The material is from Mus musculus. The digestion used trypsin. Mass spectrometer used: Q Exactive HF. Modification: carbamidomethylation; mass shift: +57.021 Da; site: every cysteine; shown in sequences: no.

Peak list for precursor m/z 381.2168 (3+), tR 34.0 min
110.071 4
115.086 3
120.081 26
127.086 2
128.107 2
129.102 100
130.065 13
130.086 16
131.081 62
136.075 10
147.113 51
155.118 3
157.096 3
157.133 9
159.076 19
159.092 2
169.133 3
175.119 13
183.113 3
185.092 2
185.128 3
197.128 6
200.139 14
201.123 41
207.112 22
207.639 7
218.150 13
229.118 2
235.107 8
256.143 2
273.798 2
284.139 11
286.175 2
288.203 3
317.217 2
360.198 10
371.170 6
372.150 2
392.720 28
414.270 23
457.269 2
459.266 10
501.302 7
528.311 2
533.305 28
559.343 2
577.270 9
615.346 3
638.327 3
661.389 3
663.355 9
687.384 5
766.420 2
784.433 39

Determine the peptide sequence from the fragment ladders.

Precursor: m/z 381.2168; charge: 3+; neutral mass: 1140.629 Da.

y series from the C-terminal end, starting value H2O + H+ (19.018):
y1 147.113: +128.095 = K
y2 218.150: +71.037 = A
y3 317.217: +99.067 = V
y4 414.270: +97.053 = P
y5 501.302: +87.032 = S
y6 687.384: +186.082 = W
y7 784.433: +97.049 = P
Between the last y ion and the whole peptide (MH+): 357.20 = an unassigned stretch

That gives <357.20>PWSPVAK; these steps do not settle the rest.

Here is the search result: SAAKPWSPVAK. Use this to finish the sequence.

SAAK weighs 357.201, for the gap of 357.20.
The peptide's calculated mass is 1140.629 Da.

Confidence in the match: 99%
Marked peaks:
m/z 129.10: y1-H2O
m/z 131.08: a2
m/z 147.11: y1
m/z 201.12: y2-NH3
m/z 784.43: y7
m/z 392.72: y7^2
m/z 414.27: y4
m/z 159.08: b2
m/z 130.09: y1-NH3
m/z 200.14: y2-H2O
m/z 218.15: y2
m/z 284.14: int(PW)
m/z 501.30: y5
m/z 207.64: y4^2
m/z 197.13: int(PV)
m/z 371.17: int(PWS)
m/z 687.38: y6
m/z 157.10: int(SP-CO)
m/z 638.33: int(PWSPVA)
m/z 169.13: int(PV-CO)
m/z 766.42: y7-H2O
m/z 256.14: int(PW-CO)
m/z 159.09: Imm-W
m/z 317.22: y3
m/z 185.09: int(SP)